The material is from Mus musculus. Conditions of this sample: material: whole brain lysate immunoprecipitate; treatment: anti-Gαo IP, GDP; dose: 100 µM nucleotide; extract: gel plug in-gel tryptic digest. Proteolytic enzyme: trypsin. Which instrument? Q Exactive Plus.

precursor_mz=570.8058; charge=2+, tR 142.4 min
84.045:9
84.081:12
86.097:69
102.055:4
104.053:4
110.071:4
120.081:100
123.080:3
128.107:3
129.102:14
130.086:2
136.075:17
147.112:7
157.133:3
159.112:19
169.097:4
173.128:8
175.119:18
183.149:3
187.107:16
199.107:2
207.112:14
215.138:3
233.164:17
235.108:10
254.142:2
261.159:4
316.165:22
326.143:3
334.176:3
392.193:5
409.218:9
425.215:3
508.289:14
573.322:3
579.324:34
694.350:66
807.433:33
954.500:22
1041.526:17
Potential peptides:
1. VSFLDAVSFR | secure
Mass error: -0.4 ppm; Share of listed intensity explained: 82%; Bonds covered: 8 of 9; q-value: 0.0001; Protein's organism: Mus musculus
Peak assignments:
ion	m/z
imm L/I	86.10
imm F	120.08
a2	159.11
b2-H2O	169.10
y1	175.12
b2	187.11
internal-SF-CO	207.11
internal-FL-CO	233.16
internal-SF	235.11
internal-FL	261.16
b3-H2O	316.17
b3	334.18
y3-NH3	392.19
y3	409.22
y4	508.29
y5	579.32
y6	694.35
y7	807.43
y8	954.50
y9	1041.53